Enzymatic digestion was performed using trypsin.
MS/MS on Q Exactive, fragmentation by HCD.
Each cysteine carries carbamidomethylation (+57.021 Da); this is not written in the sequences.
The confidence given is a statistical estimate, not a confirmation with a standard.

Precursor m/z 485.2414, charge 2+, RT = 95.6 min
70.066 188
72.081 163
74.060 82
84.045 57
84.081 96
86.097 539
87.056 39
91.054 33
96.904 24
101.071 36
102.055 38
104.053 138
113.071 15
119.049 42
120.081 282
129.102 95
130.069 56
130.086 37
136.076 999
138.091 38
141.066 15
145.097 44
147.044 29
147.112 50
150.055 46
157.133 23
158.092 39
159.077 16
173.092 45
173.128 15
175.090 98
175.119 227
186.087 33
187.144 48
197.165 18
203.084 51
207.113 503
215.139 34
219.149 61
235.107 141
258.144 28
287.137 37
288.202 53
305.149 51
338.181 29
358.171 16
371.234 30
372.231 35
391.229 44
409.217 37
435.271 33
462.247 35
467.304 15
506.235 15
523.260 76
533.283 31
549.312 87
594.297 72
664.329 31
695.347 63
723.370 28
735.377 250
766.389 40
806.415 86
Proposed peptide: YAGENFLR (0.99)
Modified residues: none
Molecular formula: C44H64N12O13
Theoretical neutral mass: 968.4716 Da
Precursor mass error: -3.4 ppm
Cleavages seen: 6 of 7
Precursor neutral mass: 968.468 Da
Order not fixed by the main ion series: G3-E4
Explained peaks:
70.066 188 unassigned
72.081 163 unassigned
74.060 82 unassigned
84.045 57 Imm-E-H2O
84.081 96 unassigned
86.097 539 Imm-L/I
87.056 39 Imm-N
91.054 33 unassigned
96.904 24 unassigned
101.071 36 unassigned
102.055 38 Imm-E
104.053 138 unassigned
113.071 15 unassigned
119.049 42 unassigned
120.081 282 Imm-F
129.102 95 unassigned
130.069 56 unassigned
130.086 37 unassigned
136.076 999 Imm-Y
138.091 38 unassigned
141.066 15 unassigned
145.097 44 unassigned
147.044 29 unassigned
147.112 50 unassigned
150.055 46 unassigned
157.133 23 unassigned
158.092 39 y1-NH3
159.077 16 unassigned
173.092 45 unassigned
173.128 15 unassigned
175.090 98 unassigned
175.119 227 y1
186.087 33 unassigned
187.144 48 unassigned
197.165 18 unassigned
203.084 51 unassigned
207.113 503 a2
215.139 34 unassigned
219.149 61 unassigned
235.107 141 b2
258.144 28 unassigned
287.137 37 unassigned
288.202 53 y2
305.149 51 unassigned
338.181 29 unassigned
358.171 16 unassigned
371.234 30 unassigned
372.231 35 unassigned
391.229 44 unassigned
409.217 37 unassigned
435.271 33 y3
462.247 35 unassigned
467.304 15 unassigned
506.235 15 unassigned
523.260 76 unassigned
533.283 31 unassigned
549.312 87 y4
594.297 72 unassigned
664.329 31 unassigned
695.347 63 unassigned
723.370 28 unassigned
735.377 250 y6
766.389 40 unassigned
806.415 86 y7